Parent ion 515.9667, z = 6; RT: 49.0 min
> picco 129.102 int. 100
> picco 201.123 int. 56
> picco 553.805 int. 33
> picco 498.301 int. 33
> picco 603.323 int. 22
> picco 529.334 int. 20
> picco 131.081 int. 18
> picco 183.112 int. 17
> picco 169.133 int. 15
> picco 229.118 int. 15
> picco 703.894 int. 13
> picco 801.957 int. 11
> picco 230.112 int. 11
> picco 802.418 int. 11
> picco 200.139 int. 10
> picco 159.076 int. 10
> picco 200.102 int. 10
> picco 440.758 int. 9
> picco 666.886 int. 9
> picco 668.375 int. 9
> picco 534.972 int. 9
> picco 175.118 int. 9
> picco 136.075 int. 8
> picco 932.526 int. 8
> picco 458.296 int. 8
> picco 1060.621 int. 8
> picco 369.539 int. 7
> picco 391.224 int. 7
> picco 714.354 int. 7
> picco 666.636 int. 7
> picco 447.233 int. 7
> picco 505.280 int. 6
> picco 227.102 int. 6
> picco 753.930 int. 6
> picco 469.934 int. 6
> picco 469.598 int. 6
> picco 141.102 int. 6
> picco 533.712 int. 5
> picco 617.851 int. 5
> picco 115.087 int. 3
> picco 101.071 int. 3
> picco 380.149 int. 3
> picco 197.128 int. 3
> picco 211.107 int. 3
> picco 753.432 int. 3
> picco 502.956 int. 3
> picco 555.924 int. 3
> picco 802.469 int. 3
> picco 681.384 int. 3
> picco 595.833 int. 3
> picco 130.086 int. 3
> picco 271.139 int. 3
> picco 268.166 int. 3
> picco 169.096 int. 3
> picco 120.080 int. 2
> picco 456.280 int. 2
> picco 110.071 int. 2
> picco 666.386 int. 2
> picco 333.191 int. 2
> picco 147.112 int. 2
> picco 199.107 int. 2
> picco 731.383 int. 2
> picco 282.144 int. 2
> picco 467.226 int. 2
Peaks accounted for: 175.12: y(1) +R, 391.22: y(7)++, 440.76: y(8)++ +V, 505.28: y(9)++ +E, 553.81: y(10)++ +P, 369.54: y(10)+++, 617.85: y(11)++ +K, 703.89: y(13)++ +AT, 469.60: y(13)+++, 753.43: y(14)++ +V, 801.96: y(15)++ +P, 534.97: y(15)+++, 159.08: b(2) +SA, 230.11: b(3) +A, 668.38: b(8), 595.83: b(13)++, 131.08: a(2), 268.17: internal-PVA, 101.07: imm. Q, 469.93: y(13)+++ 13C
Ranked matches: {"SAAAKPAAARPPTVAKPVATKPEVPRPQGAR": "strong"}
Mods: none
Calculated monoisotopic mass: 3089.7574 Da
Mass error: -0.3 ppm
Intensity explained: 29%
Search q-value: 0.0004
Protein: Collagen alpha-3(VI) chain (COL6A3, A0A5F5PTP6)
Location: 3042-3072
Observed mass: 3089.757 Da

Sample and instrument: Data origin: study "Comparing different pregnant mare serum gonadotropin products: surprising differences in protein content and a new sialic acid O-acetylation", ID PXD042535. The sample comes from Equus caballus. Conditions of this sample: material: pregnant mare serum gonadotropin product; product: company D. Enzyme used for proteolysis: trypsin. MS/MS acquired on Q Exactive.